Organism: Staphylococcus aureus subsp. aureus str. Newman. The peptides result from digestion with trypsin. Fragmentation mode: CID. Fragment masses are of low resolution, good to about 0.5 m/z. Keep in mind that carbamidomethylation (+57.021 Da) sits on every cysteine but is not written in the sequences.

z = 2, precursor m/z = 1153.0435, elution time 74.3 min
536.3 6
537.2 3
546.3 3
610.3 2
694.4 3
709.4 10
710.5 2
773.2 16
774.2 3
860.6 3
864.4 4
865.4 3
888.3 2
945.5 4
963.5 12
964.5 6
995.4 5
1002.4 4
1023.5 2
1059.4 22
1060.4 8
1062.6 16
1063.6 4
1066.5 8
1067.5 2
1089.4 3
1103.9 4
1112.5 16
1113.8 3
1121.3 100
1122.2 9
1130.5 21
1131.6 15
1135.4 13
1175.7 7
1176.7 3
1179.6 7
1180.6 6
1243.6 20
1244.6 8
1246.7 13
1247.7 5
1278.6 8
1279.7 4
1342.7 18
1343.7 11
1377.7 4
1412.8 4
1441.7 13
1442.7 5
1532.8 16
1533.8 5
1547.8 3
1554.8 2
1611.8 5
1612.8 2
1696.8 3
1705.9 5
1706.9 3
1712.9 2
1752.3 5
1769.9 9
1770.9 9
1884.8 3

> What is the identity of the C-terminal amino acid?
It is arginine (R).

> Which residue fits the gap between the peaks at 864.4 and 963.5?
With a residue mass of 99.1, valine (V) matches the gap of 99.1.

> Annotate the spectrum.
[(536.3, "b4"), (537.2, "b4 iso1"), (610.3, "y6"), (694.4, "b6"), (709.4, "b14++"), (773.2, "y7"), (774.2, "y7 iso1"), (864.4, "b8"), (865.4, "b8 iso1"), (888.3, "y8"), (945.5, "b9-H2O"), (963.5, "b9"), (964.5, "b9 iso1"), (1002.4, "y9"), (1059.4, "y10"), (1060.4, "y10 iso1"), (1062.6, "b10"), (1063.6, "b10 iso1"), (1112.5, "y11-H2O"), (1130.5, "y11"), (1131.6, "y11 iso1"), (1175.7, "b11"), (1176.7, "b11 iso1"), (1243.6, "y12"), (1244.6, "y12 iso1"), (1246.7, "b12"), (1247.7, "b12 iso1"), (1342.7, "y13"), (1343.7, "y13 iso1"), (1441.7, "y14"), (1442.7, "y14 iso1"), (1532.8, "b15"), (1533.8, "b15 iso1"), (1554.8, "y15"), (1611.8, "y16"), (1612.8, "y16 iso1"), (1712.9, "y17"), (1769.9, "y18"), (1770.9, "y18 iso1"), (1884.8, "y19")]

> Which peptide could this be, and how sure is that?
* YKEDGTGLVVLAGNDYGM(ox)GSSR (very high)

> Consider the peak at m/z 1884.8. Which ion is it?
The peak at m/z 1884.8 is y19: the last 19 residues (DGTGLVVLAGNDYGMGSSR), charge 1+.

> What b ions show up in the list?
b4, b6, b8, b9, b10, b11, b12, b14 and b15.

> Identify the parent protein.
Aconitate hydratase A (acnA, P63433), residues 766 to 787.